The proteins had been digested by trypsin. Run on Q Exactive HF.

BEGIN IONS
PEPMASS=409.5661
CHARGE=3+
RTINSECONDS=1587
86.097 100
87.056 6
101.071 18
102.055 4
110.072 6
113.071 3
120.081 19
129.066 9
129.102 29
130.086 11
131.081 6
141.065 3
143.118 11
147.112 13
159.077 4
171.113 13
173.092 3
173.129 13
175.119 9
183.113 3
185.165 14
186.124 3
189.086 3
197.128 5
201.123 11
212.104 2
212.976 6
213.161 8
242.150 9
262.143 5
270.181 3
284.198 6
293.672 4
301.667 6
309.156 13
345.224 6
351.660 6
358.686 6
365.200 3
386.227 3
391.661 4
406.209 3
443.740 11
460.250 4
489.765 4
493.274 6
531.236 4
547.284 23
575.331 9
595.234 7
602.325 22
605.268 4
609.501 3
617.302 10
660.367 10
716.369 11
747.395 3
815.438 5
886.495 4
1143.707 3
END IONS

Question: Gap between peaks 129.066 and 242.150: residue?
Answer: Peak-to-peak difference 113.084; matches leucine or isoleucine (L/I), residue mass 113.084.

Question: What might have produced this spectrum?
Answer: GALVAVNPSDRK
Assignment confidence: high
Next best: n/a

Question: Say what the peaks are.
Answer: 86.097 (L/I immonium), 87.056 (N immonium), 101.071 (a2), 129.066 (b2), 129.102 (y1-H2O), 130.086 (y1-NH3), 143.118 (int VA-CO), 147.112 (y1), 171.113 (int VA), 185.165 (int LV-CO), 212.104 (int NP), 213.161 (int LV), 242.150 (b3), 270.181 (int VAV), 284.198 (int ALV), 301.667 (y5++), 358.686 (y6++), 443.740 (y8++), 493.274 (y9++), 602.325 (y5), 716.369 (y6), 815.438 (y7)

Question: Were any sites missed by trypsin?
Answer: The enzyme failed to cut after R11, giving a count of 1.

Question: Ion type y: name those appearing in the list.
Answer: y1, y5, y6, y7, y8 and y9.

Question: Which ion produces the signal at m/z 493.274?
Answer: m/z 493.274 is identified as y9++, representing the last 9 residues (VAVNPSDRK), charge 2+.